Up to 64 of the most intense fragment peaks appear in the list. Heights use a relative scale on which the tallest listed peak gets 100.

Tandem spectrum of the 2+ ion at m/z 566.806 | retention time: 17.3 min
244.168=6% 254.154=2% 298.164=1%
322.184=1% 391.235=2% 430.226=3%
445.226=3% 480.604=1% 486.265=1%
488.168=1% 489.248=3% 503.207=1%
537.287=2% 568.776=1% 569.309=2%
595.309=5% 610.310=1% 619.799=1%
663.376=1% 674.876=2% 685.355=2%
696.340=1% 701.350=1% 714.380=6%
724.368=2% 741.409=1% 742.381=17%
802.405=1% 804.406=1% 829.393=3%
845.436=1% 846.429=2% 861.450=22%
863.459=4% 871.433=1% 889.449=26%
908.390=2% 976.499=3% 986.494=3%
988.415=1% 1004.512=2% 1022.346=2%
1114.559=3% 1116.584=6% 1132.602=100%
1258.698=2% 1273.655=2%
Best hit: RPH[Carbamidomethyl]FFFPK (0.60); or [Carbamidomethyl]-RPHFFFPK (0.05)
Measured neutral mass: 1131.597 Da
Labelled peaks, taking the likeliest candidate: 244.17 is y2, 298.16 is b4++, 391.24 is y3, 430.23 is b3-H2O, 445.23 is b6++, 595.31 is b4, 714.38 is a5, 724.37 is b5-H2O, 742.38 is b5, 861.45 is a6, 871.43 is b6-H2O, 889.45 is b6, 976.50 is y7, 986.49 is b7, 1132.60 is prec

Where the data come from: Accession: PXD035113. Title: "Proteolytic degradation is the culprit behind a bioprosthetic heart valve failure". Sampled organism(s): Homo sapiens. Enzymatic digestion was performed using trypsin. Note that the instrument was maXis.